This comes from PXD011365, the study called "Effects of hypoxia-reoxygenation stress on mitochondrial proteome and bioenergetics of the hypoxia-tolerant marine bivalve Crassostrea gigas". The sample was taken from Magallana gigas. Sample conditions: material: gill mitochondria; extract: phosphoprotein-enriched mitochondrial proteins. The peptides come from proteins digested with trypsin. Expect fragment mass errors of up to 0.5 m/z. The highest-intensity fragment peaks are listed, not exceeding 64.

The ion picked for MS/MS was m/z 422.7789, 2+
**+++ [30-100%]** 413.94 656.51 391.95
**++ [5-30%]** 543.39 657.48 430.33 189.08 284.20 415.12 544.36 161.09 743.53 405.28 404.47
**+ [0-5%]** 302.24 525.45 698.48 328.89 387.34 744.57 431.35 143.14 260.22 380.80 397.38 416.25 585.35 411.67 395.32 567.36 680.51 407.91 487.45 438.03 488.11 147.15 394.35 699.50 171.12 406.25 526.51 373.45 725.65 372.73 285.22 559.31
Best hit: TSLLGLIK
Confidence: 99%
Modifications: none
Matched intensity: 77%
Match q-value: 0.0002
Measured neutral mass: 843.543 Da
Order taken from the database: G5-L6
Identified fragments: 161.09 = a2; 189.08 = b2; 260.22 = y2; 284.20 = b3-H2O; 302.24 = b3; 328.89 = y6 2+; 387.34 = a4; 413.94 = parent-H2O 2+; 430.33 = y4; 431.35 = y4 13C; 525.45 = y5-H2O; 526.51 = y5-H2O 13C; 543.39 = y5; 544.36 = y5 13C; 656.51 = y6; 657.48 = y6 13C; 698.48 = b7; 699.50 = b7 13C; 743.53 = y7; 744.57 = y7 13C